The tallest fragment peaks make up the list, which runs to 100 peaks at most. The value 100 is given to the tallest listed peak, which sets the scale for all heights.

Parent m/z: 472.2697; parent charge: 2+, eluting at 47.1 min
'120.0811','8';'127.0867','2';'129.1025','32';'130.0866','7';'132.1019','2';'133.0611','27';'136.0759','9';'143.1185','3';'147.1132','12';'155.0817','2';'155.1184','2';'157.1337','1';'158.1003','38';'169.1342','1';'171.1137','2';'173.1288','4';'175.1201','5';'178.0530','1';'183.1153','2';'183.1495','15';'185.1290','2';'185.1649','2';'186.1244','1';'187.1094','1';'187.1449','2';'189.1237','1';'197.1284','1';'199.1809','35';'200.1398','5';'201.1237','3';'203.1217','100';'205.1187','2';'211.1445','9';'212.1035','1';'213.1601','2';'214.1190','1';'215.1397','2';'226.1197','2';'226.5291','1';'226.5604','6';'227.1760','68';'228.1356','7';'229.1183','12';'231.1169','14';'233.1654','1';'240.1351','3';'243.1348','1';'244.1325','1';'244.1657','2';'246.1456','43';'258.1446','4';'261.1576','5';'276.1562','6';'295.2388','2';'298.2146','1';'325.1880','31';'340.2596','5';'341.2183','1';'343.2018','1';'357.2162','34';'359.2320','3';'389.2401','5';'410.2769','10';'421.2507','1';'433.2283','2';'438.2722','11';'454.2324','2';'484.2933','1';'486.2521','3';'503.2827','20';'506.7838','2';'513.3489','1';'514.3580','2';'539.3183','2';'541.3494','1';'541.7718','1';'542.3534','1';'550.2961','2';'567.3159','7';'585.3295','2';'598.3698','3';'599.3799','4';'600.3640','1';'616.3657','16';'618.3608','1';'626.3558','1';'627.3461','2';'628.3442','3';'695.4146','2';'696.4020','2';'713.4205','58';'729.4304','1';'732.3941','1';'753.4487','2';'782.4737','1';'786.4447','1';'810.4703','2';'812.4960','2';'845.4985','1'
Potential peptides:
- MVPLNIEK [secure]
PTMs: none | Formula: C42H74N10O12S | Mass error: +4.2 ppm | Cleavages seen: 7 of 7 | Taxon: Fervidobacterium pennivorans | Peptide ends: one end was not made by the enzyme | Order not shown by the fragments: none
Marked peaks: a2 = 203.12, y6 = 713.42, y6 2+ = 357.22, y1-H2O = 129.10, internal PLN = 325.19, y4 = 503.28, y5 = 616.37, b2 = 231.12, y1 = 147.11, internal PLNI = 438.27, y1-NH3 = 130.09, internal PLNIE = 567.32, y2 = 276.16, y3 = 389.24, y2-H2O = 258.14, y4-NH3 = 486.25, y6-H2O = 695.41, y7 = 812.50, internal LNI = 341.22

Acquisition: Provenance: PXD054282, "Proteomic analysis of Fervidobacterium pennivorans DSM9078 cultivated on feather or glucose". Sample origin: Fervidobacterium pennivorans DSM 9078. Recorded for this sample: strain: DSM 9078; genome: CP003260. The proteins were cleaved with trypsin. Tandem mass spectra were obtained on Orbitrap Exploris 480.